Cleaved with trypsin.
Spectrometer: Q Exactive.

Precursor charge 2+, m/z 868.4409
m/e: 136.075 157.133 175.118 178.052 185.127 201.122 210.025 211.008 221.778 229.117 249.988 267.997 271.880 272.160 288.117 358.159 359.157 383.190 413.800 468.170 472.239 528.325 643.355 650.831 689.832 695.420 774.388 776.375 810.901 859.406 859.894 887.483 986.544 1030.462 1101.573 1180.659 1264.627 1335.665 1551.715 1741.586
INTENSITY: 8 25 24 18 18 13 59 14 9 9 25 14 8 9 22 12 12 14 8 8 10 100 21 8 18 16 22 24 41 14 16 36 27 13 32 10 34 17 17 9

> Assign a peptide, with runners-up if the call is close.
AISEAYDVLMDPQKR [confident]

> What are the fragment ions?
Imm-Y at 136.075; a2 at 157.133; y1 at 175.118; b2 at 185.127; IS internal at 201.122; b3 at 272.160; SEA internal at 288.117; b4-H2O at 383.190; b5 at 472.239; y4 at 528.325; y5 at 643.355; y6 at 774.388; y13++ at 776.375; y7 at 887.483; y8 at 986.544; y9 at 1101.573; y10 at 1264.627; y11 at 1335.665

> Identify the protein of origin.
Putative heat shock protein (C3747_41g239, A0A2V2WYV3, Trypanosoma cruzi), residues 92 to 106; number of other genes with the same peptide: 2.

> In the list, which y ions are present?
y1, y4, y5, y6, y7, y8, y9, y10, y11 and y13.

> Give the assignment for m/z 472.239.
Assignment for m/z 472.239: b5, i.e. the first 5 residues (AISEA), charge 1+.